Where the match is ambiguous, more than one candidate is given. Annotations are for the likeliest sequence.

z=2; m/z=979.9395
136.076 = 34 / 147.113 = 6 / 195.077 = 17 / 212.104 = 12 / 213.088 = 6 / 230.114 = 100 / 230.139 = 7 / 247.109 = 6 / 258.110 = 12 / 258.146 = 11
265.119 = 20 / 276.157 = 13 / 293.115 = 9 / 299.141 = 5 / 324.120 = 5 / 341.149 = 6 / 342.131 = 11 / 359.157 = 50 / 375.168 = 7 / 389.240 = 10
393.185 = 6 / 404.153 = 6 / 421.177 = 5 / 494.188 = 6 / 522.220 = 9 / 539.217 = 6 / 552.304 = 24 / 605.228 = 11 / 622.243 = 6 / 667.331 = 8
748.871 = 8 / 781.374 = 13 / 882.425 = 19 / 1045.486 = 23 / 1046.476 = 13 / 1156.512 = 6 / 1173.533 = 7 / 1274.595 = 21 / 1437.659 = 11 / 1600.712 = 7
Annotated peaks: y1 = 147.113 | y2 = 276.157 | y3 = 389.240 | y4 = 552.304 | y5 = 667.331 | y6 = 781.374 | y7 = 882.425 | y8 = 1045.486 | y10 = 1274.595 | y11 = 1437.659 | y12 = 1600.712 | b2 = 230.114 | b3 = 359.157 | b4 = 522.220 | y2-18 = 258.146 | y9-17 = 1156.512 | b2-18 = 212.104 | b2-17 = 213.088 | b3-18 = 341.149 | b3-17 = 342.131 | internal YT-18 = 247.109 | internal QE = 258.110 | internal YT = 265.119 | internal EY = 293.115 | internal YTND = 494.188 | imm. Y = 136.076
Possible sequences:
  TQEYYTQYTNDYLEK | 99%
Modifications: none | Formula: C88H123N19O32 | Calculated monoisotopic mass: 1957.8582 Da | Bond coverage: 12 of 14 | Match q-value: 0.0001 | Residues the ladder does not order: T1-Q2, T6-Q7

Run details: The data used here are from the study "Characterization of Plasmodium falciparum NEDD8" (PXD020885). The biological source of the sample is Saccharomyces cerevisiae. Experimental condition: strain: BY4741; material: anti-HA immunoprecipitate of cell lysate; genotype: rub1 deletion expressing HA-tagged P. falciparum NEDD8; treatment: anti-HA immunoprecipitation; medium: YPD; extract: in-gel tryptic digest. The digestion used trypsin. Acquisition details: instrument Q Exactive HF, fragmentation HCD.